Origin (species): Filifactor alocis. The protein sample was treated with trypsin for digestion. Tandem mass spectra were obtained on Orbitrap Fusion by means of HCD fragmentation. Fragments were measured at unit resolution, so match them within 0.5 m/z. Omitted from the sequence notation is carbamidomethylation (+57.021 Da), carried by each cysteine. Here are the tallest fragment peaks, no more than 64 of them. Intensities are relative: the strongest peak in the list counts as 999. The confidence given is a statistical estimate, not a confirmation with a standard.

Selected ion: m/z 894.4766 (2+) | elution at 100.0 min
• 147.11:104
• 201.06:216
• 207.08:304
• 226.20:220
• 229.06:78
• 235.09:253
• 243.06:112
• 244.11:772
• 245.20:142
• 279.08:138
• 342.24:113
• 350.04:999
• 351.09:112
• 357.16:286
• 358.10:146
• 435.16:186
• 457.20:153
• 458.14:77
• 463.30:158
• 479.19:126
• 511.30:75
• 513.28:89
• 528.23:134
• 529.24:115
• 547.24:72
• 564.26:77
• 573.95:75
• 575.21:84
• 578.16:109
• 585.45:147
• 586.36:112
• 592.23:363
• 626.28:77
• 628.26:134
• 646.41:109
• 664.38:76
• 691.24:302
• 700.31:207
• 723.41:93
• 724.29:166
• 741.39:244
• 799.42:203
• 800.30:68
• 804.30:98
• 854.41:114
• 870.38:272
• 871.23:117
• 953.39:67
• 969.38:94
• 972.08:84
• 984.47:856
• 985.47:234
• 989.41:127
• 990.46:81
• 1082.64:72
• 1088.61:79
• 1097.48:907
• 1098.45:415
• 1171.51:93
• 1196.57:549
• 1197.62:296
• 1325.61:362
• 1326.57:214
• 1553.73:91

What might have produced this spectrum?
  AYDIEVLNAVDEVIPK: 99%

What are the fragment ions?
147.11 is y1 | 207.08 is a2 | 235.09 is b2 | 244.11 is y2 | 350.04 is b3 | 351.09 is b3 iso1 | 357.16 is y3 | 435.16 is a4 | 463.30 is b4 | 564.26 is a5 | 585.45 is y5 | 592.23 is b5 | 691.24 is b6 | 700.31 is y6 | 799.42 is y7 | 800.30 is y7 iso1 | 804.30 is b7 | 870.38 is y8 | 871.23 is y8 iso1 | 984.47 is y9 | 985.47 is y9 iso1 | 989.41 is b9 | 990.46 is b9 iso1 | 1088.61 is b10 | 1097.48 is y10 | 1098.45 is y10 iso1 | 1196.57 is y11 | 1197.62 is y11 iso1 | 1325.61 is y12 | 1326.57 is y12 iso1 | 1553.73 is y14